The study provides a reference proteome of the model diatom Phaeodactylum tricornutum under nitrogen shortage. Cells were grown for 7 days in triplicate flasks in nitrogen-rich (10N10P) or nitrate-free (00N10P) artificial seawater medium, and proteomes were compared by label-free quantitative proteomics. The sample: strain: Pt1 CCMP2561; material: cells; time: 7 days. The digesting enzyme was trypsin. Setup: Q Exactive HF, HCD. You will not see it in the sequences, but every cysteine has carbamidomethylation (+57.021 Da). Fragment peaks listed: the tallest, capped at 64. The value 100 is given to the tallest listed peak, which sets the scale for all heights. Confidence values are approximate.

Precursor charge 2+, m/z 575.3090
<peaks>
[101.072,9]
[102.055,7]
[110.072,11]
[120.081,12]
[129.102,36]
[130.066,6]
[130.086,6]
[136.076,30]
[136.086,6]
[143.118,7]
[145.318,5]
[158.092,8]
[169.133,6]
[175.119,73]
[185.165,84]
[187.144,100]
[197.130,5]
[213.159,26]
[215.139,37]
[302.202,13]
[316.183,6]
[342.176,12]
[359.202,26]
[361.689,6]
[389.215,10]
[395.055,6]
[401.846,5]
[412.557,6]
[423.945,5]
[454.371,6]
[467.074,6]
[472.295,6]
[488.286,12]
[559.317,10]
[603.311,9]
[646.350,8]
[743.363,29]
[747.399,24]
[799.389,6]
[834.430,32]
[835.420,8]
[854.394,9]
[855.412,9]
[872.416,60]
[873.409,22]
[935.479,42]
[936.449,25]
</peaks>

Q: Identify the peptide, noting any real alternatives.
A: TLTSTSSLPSR
Reliability: near certain, 99%

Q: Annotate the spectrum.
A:
- 158.092: y1-NH3
- 175.119: y1
- 187.144: a2
- 197.130: b2-H2O
- 215.139: b2
- 316.183: b3
- 342.176: y3-NH3
- 359.202: y3
- 559.317: y5
- 646.350: y6
- 747.399: y7
- 834.430: y8
- 935.479: y9

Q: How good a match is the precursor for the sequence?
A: Theory gives m/z 575.3091; the error is then -0.2 ppm.

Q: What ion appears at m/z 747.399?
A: m/z 747.399 is identified as y7, representing the last 7 residues (TSSLPSR), charge 1+.

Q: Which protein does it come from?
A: DUF1995 domain-containing protein (PHATRDRAFT_38149, B7G530), residues 160 to 170.

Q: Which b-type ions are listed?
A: b2 and b3.